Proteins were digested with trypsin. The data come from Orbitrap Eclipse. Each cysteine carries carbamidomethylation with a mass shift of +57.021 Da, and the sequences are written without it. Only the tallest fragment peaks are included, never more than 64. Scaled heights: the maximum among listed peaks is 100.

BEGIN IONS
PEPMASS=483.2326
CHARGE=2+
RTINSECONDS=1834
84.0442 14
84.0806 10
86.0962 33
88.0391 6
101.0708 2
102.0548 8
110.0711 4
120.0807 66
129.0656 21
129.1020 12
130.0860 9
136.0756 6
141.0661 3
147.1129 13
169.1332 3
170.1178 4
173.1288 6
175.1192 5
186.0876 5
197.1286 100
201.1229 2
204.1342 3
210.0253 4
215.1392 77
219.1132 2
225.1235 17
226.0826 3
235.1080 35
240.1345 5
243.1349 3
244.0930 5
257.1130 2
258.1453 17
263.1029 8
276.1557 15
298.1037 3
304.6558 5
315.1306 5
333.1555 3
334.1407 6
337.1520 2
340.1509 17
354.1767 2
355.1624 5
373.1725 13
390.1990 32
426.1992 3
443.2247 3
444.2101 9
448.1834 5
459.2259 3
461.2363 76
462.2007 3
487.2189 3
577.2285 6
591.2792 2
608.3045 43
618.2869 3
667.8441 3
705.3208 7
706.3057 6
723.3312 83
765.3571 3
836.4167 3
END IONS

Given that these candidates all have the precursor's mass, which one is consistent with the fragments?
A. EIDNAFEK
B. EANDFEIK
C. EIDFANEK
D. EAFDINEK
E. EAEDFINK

C fits best. b and y ions that find a matching peak: 7 for A, 4 for B, 9 for C, 4 for D and 3 for E.

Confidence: near certain
Matched peaks:
ion	m/z
y1	147.1129
y2	276.1557
y3	390.1990
y4	461.2363
y5	608.3045
y5^2	304.6558
y6	723.3312
y7	836.4167
b2	243.1349
y1-H2O	129.1020
y1-NH3	130.0860
y2-H2O	258.1453
y3-NH3	373.1725
y4-H2O	443.2247
y4-NH3	444.2101
y5-NH3	591.2792
y6-H2O	705.3208
y6-NH3	706.3057
b2-H2O	225.1235
b3-H2O	340.1509
b4-H2O	487.2189
a1	102.0548
a2	215.1392
internal-AN	186.0876
internal-FA	219.1132
internal-NE-H2O	226.0826
internal-DF-CO	235.1080
internal-NE	244.0930
internal-DF	263.1029
internal-ANE	315.1306
internal-FAN	333.1555
internal-DFA	334.1407
internal-DFAN	448.1834
internal-FANE	462.2007
immonium E-H2O	84.0442
immonium K-NH3	84.0806
immonium L/I	86.0962
immonium D	88.0391
immonium F	120.0807